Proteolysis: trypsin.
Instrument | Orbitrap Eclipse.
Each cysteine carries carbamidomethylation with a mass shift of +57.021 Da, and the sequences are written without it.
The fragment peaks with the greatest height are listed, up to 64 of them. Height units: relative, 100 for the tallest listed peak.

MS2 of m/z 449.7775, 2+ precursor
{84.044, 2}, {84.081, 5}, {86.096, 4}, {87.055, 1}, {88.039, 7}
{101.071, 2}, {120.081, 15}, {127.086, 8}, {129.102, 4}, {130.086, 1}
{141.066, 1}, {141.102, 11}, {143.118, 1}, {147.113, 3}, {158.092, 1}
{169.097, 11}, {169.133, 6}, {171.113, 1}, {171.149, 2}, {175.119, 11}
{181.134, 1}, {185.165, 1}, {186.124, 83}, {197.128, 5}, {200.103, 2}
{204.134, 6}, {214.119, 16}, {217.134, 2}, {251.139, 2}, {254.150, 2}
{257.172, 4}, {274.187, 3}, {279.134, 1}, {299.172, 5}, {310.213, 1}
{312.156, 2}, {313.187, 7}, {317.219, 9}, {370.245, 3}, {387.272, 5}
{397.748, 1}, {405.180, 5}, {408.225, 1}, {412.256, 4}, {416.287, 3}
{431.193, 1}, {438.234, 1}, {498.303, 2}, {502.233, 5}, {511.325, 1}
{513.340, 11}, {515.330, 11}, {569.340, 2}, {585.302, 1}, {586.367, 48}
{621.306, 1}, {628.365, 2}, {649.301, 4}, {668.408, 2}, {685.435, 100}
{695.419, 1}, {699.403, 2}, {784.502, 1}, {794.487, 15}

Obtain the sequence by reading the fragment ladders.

With a charge of 2+, the precursor at m/z 449.7775 amounts to 897.540 Da as a neutral molecule.

For the y series, read from the C-terminus and start from water plus a proton (19.018):
y1 175.119: +156.101 = R
y2 274.187: +99.068 = V
y3 387.272: +113.085 = L/I
y4 515.330: +128.058 = Q
y5 586.367: +71.037 = A
y6 685.435: +99.068 = V
y7 784.502: +99.067 = V
MH+ exceeds the last y ion by 114.05, corresponding to N

The b series goes from the N-terminus, and its starting value is a proton (1.007):
b2 214.119: +213.112 = a gap that fits G + R, or N + V (order open)
b3 313.187: +99.068 = V

For the matched peptide, NVVAQLVR, the calculated mass is 897.540 Da. Telling L from I takes more than these masses.

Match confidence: 99%
Fragment assignments: 685.435 -> y6, 186.124 -> a2, 586.367 -> y5, 214.119 -> b2, 175.119 -> y1, 515.330 -> y4, 313.187 -> b3, 387.272 -> y3, 299.172 -> int VAQ, 412.256 -> int VAQL, 86.096 -> Imm-L/I, 370.245 -> y3-NH3, 274.187 -> y2, 668.408 -> y6-NH3, 84.044 -> Imm-Q-NH3, 200.103 -> int AQ, 498.303 -> y4-NH3, 101.071 -> Imm-Q, 569.340 -> y5-NH3, 143.118 -> int VA-CO, 784.502 -> y7, 87.055 -> a1, 158.092 -> y1-NH3, 171.113 -> int VA
Probably co-isolated: KM[+15.9949]EPFADPVIGK, 3+, precursor 449.90. Ions: 147.113 -> y1, 204.134 -> y2, 317.219 -> y3, 405.180 -> b3, 416.287 -> y4, 502.233 -> b4, 513.340 -> y5, 628.365 -> y6, 649.301 -> b5, 699.403 -> y7